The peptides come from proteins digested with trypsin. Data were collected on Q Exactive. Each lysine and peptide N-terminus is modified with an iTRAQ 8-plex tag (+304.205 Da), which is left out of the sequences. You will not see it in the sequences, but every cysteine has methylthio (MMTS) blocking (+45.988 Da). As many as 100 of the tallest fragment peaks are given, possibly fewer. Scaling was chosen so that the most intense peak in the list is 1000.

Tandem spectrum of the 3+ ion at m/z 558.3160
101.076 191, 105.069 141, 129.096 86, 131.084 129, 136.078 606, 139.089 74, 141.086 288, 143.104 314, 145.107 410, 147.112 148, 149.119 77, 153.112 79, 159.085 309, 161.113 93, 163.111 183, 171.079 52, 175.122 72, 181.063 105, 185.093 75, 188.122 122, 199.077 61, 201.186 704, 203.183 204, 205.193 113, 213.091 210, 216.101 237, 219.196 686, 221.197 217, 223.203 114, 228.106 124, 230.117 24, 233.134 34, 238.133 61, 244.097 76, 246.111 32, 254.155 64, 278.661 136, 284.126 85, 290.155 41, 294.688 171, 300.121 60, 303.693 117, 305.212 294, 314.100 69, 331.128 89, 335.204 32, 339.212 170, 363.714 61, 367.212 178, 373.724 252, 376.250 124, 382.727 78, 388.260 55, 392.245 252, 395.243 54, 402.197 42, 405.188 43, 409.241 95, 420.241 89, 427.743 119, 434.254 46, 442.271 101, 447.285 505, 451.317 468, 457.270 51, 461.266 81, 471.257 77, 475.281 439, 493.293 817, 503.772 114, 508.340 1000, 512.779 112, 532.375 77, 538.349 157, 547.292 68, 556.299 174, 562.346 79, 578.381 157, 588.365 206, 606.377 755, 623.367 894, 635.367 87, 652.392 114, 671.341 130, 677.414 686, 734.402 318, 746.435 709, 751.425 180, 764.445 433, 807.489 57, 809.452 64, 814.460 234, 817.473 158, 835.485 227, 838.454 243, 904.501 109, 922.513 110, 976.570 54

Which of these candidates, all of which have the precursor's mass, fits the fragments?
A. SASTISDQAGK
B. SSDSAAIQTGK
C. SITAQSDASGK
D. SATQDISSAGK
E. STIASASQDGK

Answer: E, STIASASQDGK. Matching the b and y ions to the spectrum gives 4 for A, 3 for B, 5 for C, 3 for D and 12 for E.

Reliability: 0.99
Fragment ions: y1 451.317; y2 508.340; y3 623.367; y4 751.425; y5 838.454; b1 392.245; b2 493.293; b3 606.377; b4 677.414; b5 764.445; b6 835.485; b7 922.513; y4-NH3 734.402; y4-H2O 2+ 367.212; b2-H2O 475.281; b3-H2O 588.365; b5-H2O 746.435; b6-H2O 817.473; b7-H2O 904.501; a3 578.381; a6 807.489; tag ion 305.212